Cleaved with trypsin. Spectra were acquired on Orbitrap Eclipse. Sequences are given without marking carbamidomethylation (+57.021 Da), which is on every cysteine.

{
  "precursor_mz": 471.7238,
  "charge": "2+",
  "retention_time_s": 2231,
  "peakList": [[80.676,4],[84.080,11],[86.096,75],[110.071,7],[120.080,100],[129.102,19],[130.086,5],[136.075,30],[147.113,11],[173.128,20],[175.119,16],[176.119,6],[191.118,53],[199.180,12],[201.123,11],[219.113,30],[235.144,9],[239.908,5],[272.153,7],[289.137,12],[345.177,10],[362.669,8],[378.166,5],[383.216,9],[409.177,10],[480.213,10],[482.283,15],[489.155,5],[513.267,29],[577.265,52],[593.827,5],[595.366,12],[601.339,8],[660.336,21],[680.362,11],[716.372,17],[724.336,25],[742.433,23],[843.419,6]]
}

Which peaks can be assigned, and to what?
147.11 = y1; 409.18 = y3; 480.21 = y4; 577.27 = y5; 289.14 = y5^2; 724.34 = y6; 362.67 = y6^2; 219.11 = b2; 129.10 = y1-H2O; 130.09 = y1-NH3; 345.18 = y3-CH4SO; 513.27 = y5-CH4SO; 660.34 = y6-CH4SO; 191.12 = a2; 84.08 = Imm-K-NH3; 120.08 = Imm-F

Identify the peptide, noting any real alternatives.
AFFPAM(ox)DK
Conf.: 0.99

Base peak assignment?
The ion Imm-F accounts for m/z 120.080: the immonium ion of phenylalanine.

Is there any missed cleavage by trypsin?
There are none.

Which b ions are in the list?
b2.